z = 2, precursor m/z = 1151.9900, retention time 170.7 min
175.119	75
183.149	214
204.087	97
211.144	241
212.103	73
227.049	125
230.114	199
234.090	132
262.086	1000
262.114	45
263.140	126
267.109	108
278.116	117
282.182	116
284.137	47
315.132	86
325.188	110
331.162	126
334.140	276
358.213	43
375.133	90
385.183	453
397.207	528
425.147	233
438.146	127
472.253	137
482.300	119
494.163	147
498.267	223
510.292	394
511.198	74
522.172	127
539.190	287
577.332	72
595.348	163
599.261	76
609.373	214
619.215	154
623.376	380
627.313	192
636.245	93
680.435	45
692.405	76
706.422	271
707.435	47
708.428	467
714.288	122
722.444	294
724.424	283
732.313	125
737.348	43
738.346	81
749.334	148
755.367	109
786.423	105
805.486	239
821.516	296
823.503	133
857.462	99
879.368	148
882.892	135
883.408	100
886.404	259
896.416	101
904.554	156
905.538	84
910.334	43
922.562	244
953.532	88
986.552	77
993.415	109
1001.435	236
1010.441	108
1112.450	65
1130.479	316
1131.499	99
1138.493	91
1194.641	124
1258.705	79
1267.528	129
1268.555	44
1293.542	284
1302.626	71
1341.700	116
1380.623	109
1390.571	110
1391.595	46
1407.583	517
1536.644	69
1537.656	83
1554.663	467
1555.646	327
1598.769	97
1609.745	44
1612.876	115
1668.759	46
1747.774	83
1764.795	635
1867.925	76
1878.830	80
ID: TC(+57.02)YNPLFNYEDMQEITQH, probability 99%
Mods: carbamidomethylation on C2; Elemental formula: C100H143N25O34S2; Calculated monoisotopic mass: 2301.9671 Da; Backbone bonds with an ion: 15 of 17; Stretches of unproven order: T1-C2, Q17-H18
Fragment matches:
- 183.149: int. PL-CO
- 211.144: int. PL
- 212.103: int. NP
- 230.114: int. TQ
- 234.090: a2
- 262.086: b2
- 267.109: y2-NH3
- 278.116: int. YN
- 284.137: y2
- 325.188: int. NPL
- 358.213: int. PLF
- 375.133: int. DMQ
- 385.183: y3
- 425.147: b3
- 438.146: int. C(+57.02)YN
- 472.253: int. NPLF
- 498.267: y4
- 511.198: a4
- 522.172: b4-NH3
- 539.190: b4
- 619.215: b5-NH3
- 627.313: y5
- 636.245: b5
- 738.346: y6-NH3
- 749.334: b6
- 755.367: y6
- 879.368: b7-NH3
- 882.892: y14++
- 886.404: y7
- 993.415: b8-NH3
- 1001.435: y8
- 1010.441: b8
- 1130.479: y9
- 1293.542: y10
- 1390.571: y11-NH3
- 1407.583: y11
- 1536.644: y12-H2O
- 1537.656: y12-H2O isotope
- 1554.663: y12
- 1747.774: y14-NH3
- 1764.795: y14
- 1878.830: y15

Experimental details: Derived from Homo sapiens. Recorded for this sample: strain: OVISE; material: cultured cells; genotype: ARID1A mutant with tet-inducible wild-type ARID1A; treatment: vehicle (DMSO); time: 96 h; medium: RPMI 1640 with 10% fetal calf serum. Fragmentation type: HCD.